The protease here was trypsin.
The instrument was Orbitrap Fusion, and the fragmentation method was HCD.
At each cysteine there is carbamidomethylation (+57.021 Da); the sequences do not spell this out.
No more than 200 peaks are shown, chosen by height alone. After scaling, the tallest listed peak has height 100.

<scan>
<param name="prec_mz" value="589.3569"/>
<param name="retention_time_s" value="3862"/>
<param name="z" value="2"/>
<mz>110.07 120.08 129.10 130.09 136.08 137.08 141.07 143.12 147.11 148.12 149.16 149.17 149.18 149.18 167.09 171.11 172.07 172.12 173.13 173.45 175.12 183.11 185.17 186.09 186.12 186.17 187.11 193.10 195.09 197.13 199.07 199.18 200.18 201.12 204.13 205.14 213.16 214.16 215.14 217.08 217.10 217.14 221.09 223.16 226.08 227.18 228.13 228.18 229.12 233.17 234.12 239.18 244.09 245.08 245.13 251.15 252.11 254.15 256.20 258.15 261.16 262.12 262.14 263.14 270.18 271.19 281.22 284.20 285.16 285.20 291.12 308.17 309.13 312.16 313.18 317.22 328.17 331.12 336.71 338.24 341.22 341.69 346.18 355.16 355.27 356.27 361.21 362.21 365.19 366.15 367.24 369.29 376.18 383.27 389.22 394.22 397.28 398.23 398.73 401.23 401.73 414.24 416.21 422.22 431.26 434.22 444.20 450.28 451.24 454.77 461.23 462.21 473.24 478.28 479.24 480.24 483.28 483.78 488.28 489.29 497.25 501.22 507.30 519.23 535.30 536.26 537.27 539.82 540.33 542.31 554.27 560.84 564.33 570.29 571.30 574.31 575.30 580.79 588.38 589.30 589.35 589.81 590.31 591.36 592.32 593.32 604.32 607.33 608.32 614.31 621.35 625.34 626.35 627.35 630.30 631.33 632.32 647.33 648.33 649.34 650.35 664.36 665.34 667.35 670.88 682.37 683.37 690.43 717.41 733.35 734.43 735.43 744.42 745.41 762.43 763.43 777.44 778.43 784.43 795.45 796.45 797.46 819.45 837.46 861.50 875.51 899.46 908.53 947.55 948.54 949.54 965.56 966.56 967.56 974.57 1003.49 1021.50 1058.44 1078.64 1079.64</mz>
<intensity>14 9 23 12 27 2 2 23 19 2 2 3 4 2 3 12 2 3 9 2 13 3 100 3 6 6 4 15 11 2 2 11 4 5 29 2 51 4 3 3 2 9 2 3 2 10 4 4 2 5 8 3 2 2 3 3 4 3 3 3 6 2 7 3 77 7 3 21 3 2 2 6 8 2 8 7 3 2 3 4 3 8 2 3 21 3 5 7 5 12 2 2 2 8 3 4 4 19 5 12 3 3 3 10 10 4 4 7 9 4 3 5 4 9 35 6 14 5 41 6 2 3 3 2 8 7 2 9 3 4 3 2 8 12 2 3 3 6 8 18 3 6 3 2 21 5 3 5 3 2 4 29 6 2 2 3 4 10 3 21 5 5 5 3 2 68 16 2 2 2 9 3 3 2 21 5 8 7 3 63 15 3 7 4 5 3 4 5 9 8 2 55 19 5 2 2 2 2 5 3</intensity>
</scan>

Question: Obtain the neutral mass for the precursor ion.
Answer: 1176.699 Da, calculated as (m/z − 1.00728) × 2.

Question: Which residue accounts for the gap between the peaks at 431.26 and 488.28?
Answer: The gap is 57.02, which matches glycine (G), residue mass 57.02.

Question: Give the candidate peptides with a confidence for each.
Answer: VLGILGHGNIGK - 99%

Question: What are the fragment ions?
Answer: imm(H) = 110.07; y1-H2O = 129.10; y1-NH3 = 130.09; internal LG-CO = 143.12; y1 = 147.11; y1 isotope = 148.12; internal GH-CO = 167.09; internal LG = 171.11; internal GN = 172.07; internal LG isotope = 172.12; a2 = 185.17; y2-H2O = 186.12; a2 isotope = 186.17; y2-NH3 = 187.11; internal GH = 195.09; internal IL-CO = 199.18; internal IL-CO isotope = 200.18; y2 = 204.13; y2 isotope = 205.14; b2 = 213.16; b2 isotope = 214.16; internal IL = 227.18; internal NI = 228.13; internal GHG = 252.11; b3 = 270.18; b3 isotope = 271.19; internal LGI = 284.20; internal GNI = 285.16; internal LGI isotope = 285.20; internal LGH = 308.17; internal HGN = 309.13; y6++ = 313.18; y3 = 317.22; b7-H2O++ = 336.71; internal GILG = 341.22; y7++ = 341.69; a4 = 355.27; a4 isotope = 356.27; internal LGHG = 365.19; internal GHGN = 366.15; b4 = 383.27; internal LGIL = 397.28; y8++ = 398.23; y8++ isotope = 398.73; y4-NH3 = 414.24; internal HGNI = 422.22; y4 = 431.26; y9++ = 454.77; y10++ = 483.28; y10++ isotope = 483.78; y5 = 488.28; y5 isotope = 489.29; b11-H2O++ = 507.30; y11++ = 539.82; y11++ isotope = 540.33; precursor++ = 589.35; y6-NH3 = 608.32; y6 = 625.34; y6 isotope = 626.35; y6 2nd isotope = 627.35; y7-NH3 = 665.34; y7 = 682.37; y7 isotope = 683.37; b7 = 690.43; y8-NH3 = 778.43; y8 = 795.45; y8 isotope = 796.45; y8 2nd isotope = 797.46; b9 = 861.50; y9 = 908.53; y10-NH3 = 948.54; y10-NH3 isotope = 949.54; y10 = 965.56; y10 isotope = 966.56; y10 2nd isotope = 967.56; b10 = 974.57; y11 = 1078.64; y11 isotope = 1079.64

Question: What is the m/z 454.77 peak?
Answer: At m/z 454.77 the ion is y9++, which denotes the last 9 residues (ILGHGNIGK), charge 2+.

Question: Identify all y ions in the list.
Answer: y1, y2, y3, y4, y5, y6, y7, y8, y9, y10 and y11.

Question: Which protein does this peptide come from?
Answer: 3-phosphoglycerate dehydrogenase (EII28_05765, A0A3P1VU96), residues 152 to 163; the same sequence is also encoded elsewhere (other genes: 3).